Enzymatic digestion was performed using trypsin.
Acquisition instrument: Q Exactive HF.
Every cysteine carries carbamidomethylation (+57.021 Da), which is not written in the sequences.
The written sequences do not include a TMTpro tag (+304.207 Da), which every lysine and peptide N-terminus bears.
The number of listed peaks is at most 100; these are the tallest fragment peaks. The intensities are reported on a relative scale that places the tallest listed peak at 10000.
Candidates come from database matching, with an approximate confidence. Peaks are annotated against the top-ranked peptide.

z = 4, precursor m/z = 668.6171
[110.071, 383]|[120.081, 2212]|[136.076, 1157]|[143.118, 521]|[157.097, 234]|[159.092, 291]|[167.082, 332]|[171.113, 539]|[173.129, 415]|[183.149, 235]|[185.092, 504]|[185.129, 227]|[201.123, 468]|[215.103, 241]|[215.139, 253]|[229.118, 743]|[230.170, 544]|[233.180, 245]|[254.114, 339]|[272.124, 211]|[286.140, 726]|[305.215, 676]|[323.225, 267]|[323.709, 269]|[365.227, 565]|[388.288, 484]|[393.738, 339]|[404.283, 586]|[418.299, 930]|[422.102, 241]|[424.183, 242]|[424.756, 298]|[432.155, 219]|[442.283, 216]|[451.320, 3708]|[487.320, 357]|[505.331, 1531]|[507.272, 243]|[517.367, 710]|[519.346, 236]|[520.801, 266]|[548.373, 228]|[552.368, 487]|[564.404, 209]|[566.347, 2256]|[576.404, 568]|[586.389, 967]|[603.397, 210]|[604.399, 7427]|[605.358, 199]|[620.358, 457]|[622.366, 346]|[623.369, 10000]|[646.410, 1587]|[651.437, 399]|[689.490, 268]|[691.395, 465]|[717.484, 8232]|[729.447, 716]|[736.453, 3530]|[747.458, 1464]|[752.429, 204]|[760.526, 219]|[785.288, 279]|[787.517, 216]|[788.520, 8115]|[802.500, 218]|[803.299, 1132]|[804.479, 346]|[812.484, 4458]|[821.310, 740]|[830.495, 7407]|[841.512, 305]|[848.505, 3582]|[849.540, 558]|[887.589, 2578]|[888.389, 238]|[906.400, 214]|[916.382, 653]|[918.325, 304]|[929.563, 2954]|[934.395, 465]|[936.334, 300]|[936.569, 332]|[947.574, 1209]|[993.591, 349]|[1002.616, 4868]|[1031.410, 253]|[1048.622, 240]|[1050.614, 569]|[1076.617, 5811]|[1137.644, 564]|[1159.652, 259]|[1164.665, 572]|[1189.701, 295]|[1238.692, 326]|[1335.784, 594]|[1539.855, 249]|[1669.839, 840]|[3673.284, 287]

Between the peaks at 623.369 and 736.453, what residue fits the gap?
The two peaks differ by 113.084; this matches leucine or isoleucine (L/I), residue mass 113.084.

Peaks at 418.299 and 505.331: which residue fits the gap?
Between the peaks lies a gap of 87.032, matching serine (S), for which the residue mass is 87.032.

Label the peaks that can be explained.
ion	m/z
y1	451.320
y2	566.347
y3	623.369
y4	736.453
y5	849.540
y6	936.569
y7	993.591
y8	1050.614
y9	1137.644
y10	1238.692
y14	1669.839
b1	418.299
b2	505.331
b3	604.399
b4	717.484
b5	788.520
b6	887.589
b7	1002.616
y3-H2O	605.358
b2-H2O	487.320
b3-H2O	586.389
a3	576.404
a4	689.490
a5	760.526
internal AV-CO	143.118
internal PS-CO	157.097
internal PS-H2O	167.082
internal AV	171.113
internal SL-CO	173.129
internal PS	185.092
internal LA	185.129
internal SL	201.123
internal VD	215.103
internal PSS-H2O	254.114
internal PSS	272.124
internal AVD	286.140
internal PSSC	432.155
tag ion	305.215

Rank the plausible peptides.
1. LSVLAVDPSSCTSGGSLLGDK | 0.99